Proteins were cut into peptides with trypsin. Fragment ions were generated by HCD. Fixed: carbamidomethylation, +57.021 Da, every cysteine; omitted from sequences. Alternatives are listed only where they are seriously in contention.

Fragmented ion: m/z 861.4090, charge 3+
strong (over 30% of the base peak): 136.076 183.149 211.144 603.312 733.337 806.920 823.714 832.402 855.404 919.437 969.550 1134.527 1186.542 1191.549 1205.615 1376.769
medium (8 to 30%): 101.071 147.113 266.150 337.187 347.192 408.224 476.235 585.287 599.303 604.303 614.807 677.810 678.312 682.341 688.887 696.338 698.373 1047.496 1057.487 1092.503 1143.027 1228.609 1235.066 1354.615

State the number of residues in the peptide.
Peptide length = 24 residues.

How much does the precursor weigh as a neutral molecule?
The expression (m/z − 1.00728) × 3 evaluates to 2581.205 Da.

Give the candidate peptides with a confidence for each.
LPSTAEVKEDSAYGSQSVEQEAEK
Posterior probability: 0.99

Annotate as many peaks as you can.
101.071 (imm Q), 136.076 (imm Y), 147.113 (y1), 183.149 (a2), 211.144 (b2), 347.192 (y3), 476.235 (y4), 585.287 (int. PSTAEV), 599.303 (b6), 614.807 (b12++), 677.810 (y12++), 678.312 (y12++ 13C), 696.338 (b13++), 698.373 (b7), 733.337 (y6), 823.714 (y23+++), 832.402 (y7), 855.404 (parent-H2O+++), 919.437 (y8), 1047.496 (y9), 1092.503 (y20++), 1134.527 (y10), 1143.027 (y21++), 1186.542 (y22++), 1191.549 (y11), 1228.609 (b12), 1235.066 (y23++), 1354.615 (y12)